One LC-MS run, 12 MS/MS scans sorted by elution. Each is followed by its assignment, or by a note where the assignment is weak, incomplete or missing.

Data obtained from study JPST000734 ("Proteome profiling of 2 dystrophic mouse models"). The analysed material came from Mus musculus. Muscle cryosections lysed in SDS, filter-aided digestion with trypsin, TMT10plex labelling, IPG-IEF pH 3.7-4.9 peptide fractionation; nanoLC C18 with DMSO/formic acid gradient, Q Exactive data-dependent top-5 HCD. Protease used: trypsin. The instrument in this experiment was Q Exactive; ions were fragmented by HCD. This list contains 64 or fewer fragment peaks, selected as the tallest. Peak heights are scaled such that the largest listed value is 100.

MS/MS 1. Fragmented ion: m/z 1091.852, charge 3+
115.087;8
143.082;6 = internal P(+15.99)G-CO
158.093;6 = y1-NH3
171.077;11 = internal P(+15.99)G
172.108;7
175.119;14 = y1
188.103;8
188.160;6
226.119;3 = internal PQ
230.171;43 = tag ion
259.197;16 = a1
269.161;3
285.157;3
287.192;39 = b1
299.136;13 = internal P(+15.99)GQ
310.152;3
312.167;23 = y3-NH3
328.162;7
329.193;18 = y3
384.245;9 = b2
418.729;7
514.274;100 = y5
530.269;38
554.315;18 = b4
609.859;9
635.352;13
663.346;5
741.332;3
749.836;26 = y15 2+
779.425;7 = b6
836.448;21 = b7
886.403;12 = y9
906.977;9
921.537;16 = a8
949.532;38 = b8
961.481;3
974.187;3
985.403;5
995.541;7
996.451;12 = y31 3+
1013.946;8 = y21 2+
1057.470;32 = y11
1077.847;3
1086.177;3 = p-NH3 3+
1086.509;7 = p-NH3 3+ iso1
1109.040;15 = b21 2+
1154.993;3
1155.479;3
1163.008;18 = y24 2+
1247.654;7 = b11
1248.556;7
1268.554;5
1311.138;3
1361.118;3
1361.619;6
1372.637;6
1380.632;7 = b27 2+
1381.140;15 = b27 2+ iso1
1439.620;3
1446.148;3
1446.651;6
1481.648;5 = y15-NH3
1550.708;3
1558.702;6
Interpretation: (+229.16)-GPP(+15.99)GPQGLP(+15.99)GQP(+15.99)GTAGEP(+15.99)GRDGNP(+15.99)GSDGQPGR (confidence 0.40); else another sequence or form (confidence 0.60)

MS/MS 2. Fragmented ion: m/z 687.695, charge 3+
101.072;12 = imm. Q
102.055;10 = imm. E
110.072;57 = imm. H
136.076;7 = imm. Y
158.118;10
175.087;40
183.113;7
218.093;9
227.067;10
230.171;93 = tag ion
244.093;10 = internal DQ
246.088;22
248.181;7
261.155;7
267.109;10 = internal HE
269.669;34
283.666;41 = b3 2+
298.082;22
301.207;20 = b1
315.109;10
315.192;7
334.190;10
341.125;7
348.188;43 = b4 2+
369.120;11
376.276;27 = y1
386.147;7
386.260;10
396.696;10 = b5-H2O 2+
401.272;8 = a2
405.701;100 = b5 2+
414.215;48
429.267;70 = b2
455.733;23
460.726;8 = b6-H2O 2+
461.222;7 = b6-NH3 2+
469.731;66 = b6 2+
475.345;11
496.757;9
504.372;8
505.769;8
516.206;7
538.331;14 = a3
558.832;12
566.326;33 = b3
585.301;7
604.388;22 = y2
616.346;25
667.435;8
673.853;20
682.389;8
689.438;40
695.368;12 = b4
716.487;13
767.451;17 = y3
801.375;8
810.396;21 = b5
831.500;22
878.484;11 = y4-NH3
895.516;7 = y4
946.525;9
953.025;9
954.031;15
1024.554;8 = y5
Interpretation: (+229.16)-AQHEDQVEQYK(+100.02)K(+229.16) (confidence 0.90)
Mods: a TMT 6/10/11-plex tag on the N-terminus, succinylation on K11 and a TMT 6/10/11-plex tag on K12 | Elemental formula: C84[13C]8H143N21[15N]2O30 | Calculated monoisotopic mass: 2060.0580 Da | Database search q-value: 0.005 | From protein: Prelamin-A/C (Lmna, P48678)

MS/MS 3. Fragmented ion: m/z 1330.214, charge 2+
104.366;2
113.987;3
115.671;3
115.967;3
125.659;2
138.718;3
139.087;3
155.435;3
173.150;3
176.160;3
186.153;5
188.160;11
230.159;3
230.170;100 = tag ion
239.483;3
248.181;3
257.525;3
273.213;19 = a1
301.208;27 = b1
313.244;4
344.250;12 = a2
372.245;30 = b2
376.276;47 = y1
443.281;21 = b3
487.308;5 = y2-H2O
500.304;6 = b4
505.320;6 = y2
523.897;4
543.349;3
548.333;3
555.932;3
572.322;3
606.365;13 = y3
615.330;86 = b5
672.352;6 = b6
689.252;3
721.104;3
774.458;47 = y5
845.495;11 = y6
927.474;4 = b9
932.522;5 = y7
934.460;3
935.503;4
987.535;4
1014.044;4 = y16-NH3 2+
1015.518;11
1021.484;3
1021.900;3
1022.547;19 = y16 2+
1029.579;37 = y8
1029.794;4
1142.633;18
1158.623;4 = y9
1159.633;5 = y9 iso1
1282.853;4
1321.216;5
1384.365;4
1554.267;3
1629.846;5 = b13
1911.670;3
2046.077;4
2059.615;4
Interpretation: (+229.16)-AAAGDGPSASEK(+229.16)EPSAPATEK(+229.16) picked at isotope +1 (confidence 0.99)
Mods: a TMT 6/10/11-plex tag on the N-terminus, a TMT 6/10/11-plex tag on K12 and a TMT 6/10/11-plex tag on K21 | Elemental formula: C105[13C]12H191N26[15N]3O40 | Calculated monoisotopic mass: 2657.4117 Da | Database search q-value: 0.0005 | From protein: Myosin light chain kinase 2, skeletal/cardiac muscle (Mylk2, Q8VCR8)

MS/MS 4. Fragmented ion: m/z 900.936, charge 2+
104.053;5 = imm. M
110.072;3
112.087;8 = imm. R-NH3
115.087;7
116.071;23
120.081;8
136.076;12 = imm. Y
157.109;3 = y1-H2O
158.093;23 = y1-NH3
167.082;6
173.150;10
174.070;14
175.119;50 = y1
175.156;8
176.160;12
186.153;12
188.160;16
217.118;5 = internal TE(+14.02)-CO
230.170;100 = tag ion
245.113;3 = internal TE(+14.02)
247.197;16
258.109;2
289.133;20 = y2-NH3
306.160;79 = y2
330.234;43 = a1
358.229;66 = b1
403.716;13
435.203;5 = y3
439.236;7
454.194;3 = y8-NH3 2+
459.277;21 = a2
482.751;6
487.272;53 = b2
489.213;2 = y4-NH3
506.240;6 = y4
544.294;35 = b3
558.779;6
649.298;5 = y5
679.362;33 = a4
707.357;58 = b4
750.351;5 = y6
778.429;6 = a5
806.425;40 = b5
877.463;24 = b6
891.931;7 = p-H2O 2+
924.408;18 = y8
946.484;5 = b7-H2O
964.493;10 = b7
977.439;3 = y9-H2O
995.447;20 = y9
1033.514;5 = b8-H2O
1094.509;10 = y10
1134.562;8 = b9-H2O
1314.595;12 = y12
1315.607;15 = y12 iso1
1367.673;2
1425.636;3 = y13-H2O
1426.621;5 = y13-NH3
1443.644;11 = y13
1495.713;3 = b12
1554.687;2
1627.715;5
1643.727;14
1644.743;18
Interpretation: (+229.16)-QEGYVASSTE(+14.02)AEMR (confidence 0.90)
Mods: a TMT 6/10/11-plex tag on the N-terminus and methylation on E10 | Elemental formula: C72[13C]4H122N19[15N]O28S | Calculated monoisotopic mass: 1799.8563 Da | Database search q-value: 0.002 | From protein: Titin (Ttn, A2ASS6)

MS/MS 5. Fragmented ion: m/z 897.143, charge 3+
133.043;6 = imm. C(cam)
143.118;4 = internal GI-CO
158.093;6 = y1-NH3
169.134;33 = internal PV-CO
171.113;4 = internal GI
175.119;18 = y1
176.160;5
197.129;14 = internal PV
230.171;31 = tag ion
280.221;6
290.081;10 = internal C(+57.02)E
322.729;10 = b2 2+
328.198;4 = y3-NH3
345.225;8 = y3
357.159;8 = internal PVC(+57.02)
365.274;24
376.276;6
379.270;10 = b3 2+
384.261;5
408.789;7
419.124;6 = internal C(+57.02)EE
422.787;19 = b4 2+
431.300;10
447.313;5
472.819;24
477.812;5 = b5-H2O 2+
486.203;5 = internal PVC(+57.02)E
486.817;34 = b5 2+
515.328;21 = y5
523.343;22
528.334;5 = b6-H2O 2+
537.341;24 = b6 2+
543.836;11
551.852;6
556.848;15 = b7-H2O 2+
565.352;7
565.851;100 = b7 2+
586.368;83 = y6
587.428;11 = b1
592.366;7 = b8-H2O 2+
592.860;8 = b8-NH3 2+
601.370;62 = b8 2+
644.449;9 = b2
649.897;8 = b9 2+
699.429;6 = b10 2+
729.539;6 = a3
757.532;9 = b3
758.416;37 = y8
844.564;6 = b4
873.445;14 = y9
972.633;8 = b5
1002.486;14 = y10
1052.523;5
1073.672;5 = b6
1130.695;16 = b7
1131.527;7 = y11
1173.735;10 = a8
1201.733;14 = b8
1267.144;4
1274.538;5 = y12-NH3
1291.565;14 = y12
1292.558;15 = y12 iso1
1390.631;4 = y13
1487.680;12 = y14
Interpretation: (+229.16)-K(+229.16)GISQTGAPVC(+57.02)EEDGDAGLGIR picked at isotope +1 (confidence 0.99)
Mods: a TMT 6/10/11-plex tag on the N-terminus, a TMT 6/10/11-plex tag on K1 and carbamidomethylation on C11 | Elemental formula: C107[13C]8H192N30[15N]2O39S | Calculated monoisotopic mass: 2687.3954 Da | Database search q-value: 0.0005

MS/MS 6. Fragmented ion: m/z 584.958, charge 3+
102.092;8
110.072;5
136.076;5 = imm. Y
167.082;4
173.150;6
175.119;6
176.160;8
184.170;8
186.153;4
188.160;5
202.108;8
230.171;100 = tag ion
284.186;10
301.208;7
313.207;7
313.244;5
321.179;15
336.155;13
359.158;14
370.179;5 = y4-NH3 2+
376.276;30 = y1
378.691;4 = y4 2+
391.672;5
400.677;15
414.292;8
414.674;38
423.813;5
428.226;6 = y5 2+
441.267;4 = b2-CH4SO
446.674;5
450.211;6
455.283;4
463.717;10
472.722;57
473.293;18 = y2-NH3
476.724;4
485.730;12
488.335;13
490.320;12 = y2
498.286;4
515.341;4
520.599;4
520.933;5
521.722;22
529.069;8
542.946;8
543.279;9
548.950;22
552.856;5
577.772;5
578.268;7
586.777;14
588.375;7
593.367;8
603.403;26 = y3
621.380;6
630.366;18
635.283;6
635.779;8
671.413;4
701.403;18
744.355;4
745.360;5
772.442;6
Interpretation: (+229.16)-M(+15.99)QTYEVDLNK(+229.16) with a calcium ion in place of two protons (+37.947 Da); the site is not settled (confidence 0.40); else another sequence or form (confidence 0.60)

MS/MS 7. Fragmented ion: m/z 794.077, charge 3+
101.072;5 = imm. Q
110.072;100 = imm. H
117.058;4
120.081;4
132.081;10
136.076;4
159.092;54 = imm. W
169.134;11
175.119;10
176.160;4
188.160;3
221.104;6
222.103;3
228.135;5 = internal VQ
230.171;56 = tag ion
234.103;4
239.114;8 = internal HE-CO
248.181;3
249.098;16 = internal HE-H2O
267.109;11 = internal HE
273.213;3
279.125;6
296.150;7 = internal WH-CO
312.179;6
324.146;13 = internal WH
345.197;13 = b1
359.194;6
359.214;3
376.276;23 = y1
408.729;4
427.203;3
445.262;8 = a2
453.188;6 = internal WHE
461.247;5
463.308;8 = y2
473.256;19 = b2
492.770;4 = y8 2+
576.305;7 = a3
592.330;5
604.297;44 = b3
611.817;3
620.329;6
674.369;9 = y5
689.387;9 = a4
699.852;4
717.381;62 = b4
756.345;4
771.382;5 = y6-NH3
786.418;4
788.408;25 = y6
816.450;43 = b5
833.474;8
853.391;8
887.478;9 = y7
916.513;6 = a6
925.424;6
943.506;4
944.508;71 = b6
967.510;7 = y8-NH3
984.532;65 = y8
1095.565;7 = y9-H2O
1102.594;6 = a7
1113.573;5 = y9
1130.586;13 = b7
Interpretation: (+229.16)-DQMLVQWHEPVND(-18.01)GGSK(+229.16) (confidence 0.85); else another sequence or form (confidence 0.15)
Mods: a TMT 6/10/11-plex tag on the N-terminus, dehydration on D13 and a TMT 6/10/11-plex tag on K17 | Elemental formula: C99[13C]8H164N26[15N]2O31S | Calculated monoisotopic mass: 2379.2047 Da | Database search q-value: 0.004 | From protein: Titin (Ttn, A2ASS6)

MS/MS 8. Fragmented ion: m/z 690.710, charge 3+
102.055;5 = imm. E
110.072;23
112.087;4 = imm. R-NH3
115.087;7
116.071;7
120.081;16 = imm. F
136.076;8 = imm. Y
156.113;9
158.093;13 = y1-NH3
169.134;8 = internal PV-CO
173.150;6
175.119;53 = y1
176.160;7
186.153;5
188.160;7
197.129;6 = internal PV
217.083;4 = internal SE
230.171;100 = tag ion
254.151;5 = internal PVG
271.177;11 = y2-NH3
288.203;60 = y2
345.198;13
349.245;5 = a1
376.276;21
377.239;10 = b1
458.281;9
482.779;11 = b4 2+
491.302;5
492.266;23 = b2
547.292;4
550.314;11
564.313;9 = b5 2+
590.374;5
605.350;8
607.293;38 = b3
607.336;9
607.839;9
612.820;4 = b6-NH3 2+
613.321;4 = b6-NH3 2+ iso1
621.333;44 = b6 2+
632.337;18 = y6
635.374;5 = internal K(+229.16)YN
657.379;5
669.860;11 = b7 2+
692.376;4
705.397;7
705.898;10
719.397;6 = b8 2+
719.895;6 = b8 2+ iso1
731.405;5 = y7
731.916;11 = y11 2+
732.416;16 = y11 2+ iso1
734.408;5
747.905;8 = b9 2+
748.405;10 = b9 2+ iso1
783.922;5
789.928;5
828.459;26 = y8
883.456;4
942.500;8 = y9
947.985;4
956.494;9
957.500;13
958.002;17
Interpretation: (+229.16)-FN(+0.98)DK(+229.16)YNPVGASELR picked at isotope +1 (confidence 0.90)
Mods: a TMT 6/10/11-plex tag on the N-terminus, deamidation on N2 and a TMT 6/10/11-plex tag on K4 | Elemental formula: C87[13C]8H147N21[15N]2O28 | Calculated monoisotopic mass: 2068.0995 Da | From protein: AMP deaminase 1 (Ampd1, Q3V1D3)

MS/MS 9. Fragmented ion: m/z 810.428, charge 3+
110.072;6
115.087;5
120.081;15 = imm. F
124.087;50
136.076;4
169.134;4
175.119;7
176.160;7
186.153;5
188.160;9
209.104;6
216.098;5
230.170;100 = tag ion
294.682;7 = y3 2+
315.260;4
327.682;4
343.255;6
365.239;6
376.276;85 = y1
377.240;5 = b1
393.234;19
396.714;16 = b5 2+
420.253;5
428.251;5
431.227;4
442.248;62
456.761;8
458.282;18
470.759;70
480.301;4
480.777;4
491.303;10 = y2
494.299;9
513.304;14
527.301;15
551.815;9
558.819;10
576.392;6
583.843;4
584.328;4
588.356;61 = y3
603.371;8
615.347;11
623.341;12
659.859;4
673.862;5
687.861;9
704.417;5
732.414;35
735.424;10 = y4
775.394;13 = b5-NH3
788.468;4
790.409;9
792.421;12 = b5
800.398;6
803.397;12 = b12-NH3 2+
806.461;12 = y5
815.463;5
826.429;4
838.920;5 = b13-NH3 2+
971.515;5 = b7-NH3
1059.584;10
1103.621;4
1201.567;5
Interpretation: (+229.16)-FGSRDPVRTN(+0.98)FDAFPDK(+229.16) picked at isotope +1 (confidence 0.85); else another sequence or form (confidence 0.15)
Mods: a TMT 6/10/11-plex tag on the N-terminus, deamidation on N10 and a TMT 6/10/11-plex tag on K17 | Elemental formula: C104[13C]8H168N26[15N]2O32 | Calculated monoisotopic mass: 2427.2589 Da | From protein: Glycogen phosphorylase, muscle form (Pygm, Q9WUB3)

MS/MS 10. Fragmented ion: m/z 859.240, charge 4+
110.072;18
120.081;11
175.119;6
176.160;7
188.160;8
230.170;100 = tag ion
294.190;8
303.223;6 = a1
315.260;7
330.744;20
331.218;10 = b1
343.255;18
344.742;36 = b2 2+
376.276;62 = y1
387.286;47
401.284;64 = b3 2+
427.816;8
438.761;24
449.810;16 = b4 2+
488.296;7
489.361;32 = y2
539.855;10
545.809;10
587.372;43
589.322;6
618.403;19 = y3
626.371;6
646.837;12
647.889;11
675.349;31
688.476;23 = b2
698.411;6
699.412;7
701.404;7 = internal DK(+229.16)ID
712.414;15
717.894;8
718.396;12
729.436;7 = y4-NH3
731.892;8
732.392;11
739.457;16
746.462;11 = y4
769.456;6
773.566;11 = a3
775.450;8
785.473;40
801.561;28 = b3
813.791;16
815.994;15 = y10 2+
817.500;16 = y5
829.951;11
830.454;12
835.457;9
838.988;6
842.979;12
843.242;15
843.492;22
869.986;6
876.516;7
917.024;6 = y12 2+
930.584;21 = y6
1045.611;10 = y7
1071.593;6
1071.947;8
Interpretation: (+229.16)-TK(+229.16)LPPM(+15.99)SEELSDK(+229.16)IDDLAQEIK(+229.16) picked at isotope +1 (confidence 0.85); else (+229.16)-TK(+229.16)LPP(+15.99)MSEELSDK(+229.16)IDDLAQEIK(+229.16) picked at isotope +1 (confidence 0.15)
The peaks do not settle the modification site.
Mods: a TMT 6/10/11-plex tag on the N-terminus, a TMT 6/10/11-plex tag on K2, oxidation on M6, a TMT 6/10/11-plex tag on K13 and a TMT 6/10/11-plex tag on K22 | Elemental formula: C140[13C]16H262N30[15N]4O48S | Calculated monoisotopic mass: 3431.9245 Da | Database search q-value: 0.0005 | From protein: Laminin subunit alpha-2 (Lama2, Q60675)

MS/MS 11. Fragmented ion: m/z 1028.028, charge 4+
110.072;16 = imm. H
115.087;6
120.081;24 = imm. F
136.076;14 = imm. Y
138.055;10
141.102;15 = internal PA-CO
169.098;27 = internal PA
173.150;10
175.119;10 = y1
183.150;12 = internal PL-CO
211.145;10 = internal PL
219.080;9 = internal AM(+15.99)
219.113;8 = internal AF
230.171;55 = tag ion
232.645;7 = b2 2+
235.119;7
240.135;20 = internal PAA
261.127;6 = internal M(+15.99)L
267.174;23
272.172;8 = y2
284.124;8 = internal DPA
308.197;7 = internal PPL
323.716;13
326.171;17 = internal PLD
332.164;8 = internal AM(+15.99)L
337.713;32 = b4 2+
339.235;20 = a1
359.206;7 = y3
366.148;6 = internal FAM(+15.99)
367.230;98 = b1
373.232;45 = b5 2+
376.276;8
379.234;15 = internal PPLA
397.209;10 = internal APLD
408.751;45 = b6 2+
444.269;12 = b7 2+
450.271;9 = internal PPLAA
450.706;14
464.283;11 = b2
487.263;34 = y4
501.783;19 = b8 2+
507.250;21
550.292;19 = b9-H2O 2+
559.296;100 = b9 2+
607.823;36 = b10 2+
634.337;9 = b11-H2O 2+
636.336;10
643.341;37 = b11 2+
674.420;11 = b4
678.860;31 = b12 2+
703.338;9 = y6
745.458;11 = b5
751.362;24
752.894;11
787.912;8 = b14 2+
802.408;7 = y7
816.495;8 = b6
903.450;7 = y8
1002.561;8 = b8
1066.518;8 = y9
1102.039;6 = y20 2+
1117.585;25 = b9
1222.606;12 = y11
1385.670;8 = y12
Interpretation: (+229.16)-HPPLAAADDPAAFAM(+15.99)LAPLDALGHNYGVYTVTDQSPR picked at isotope +1 (confidence 0.85); else another sequence or form (confidence 0.15)
Mods: a TMT 6/10/11-plex tag on the N-terminus and oxidation on M15 | Elemental formula: C181[13C]4H280N47[15N]O56S | Calculated monoisotopic mass: 4107.0363 Da | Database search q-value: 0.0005 | From protein: Cartilage intermediate layer protein 2 (Cilp2, D3Z7H8)

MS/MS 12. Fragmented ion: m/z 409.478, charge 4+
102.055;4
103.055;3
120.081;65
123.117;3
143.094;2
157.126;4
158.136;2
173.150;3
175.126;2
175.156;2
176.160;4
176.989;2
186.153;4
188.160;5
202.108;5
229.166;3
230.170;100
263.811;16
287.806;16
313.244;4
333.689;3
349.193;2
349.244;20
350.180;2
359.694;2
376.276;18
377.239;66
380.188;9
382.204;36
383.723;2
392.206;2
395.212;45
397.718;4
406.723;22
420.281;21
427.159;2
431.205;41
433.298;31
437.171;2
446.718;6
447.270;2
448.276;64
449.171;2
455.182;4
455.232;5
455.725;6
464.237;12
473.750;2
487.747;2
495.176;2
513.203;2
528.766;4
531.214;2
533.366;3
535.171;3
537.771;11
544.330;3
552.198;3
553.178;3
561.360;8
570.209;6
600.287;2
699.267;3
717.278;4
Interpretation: unidentified